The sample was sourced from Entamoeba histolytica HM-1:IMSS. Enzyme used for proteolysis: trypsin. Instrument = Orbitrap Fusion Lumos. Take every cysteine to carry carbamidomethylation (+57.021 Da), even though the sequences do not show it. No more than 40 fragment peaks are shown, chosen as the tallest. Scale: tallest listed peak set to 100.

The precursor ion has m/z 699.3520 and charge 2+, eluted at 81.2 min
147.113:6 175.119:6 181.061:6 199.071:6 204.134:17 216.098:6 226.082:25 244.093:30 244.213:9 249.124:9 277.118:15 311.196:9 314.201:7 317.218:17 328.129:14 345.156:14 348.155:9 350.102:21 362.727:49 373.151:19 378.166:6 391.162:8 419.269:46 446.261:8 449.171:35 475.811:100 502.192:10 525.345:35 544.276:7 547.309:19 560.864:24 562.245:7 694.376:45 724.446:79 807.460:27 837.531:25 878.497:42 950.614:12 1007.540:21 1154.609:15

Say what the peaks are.
694.376 is y6; 878.497 is y8; 244.093 is b2; 807.460 is y7; 226.082 is b2-H2O; 1007.540 is y9; 547.309 is y5; 373.151 is b3-H2O; 204.134 is y2; 317.218 is y3; 1154.609 is y10; 502.192 is b4-H2O; 348.155 is FEA internal; 391.162 is b3; 446.261 is y4; 147.113 is y1; 216.098 is a2; 378.166 is FTE internal

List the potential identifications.
ENFEAIFTELGK
Conf.: confident, 99%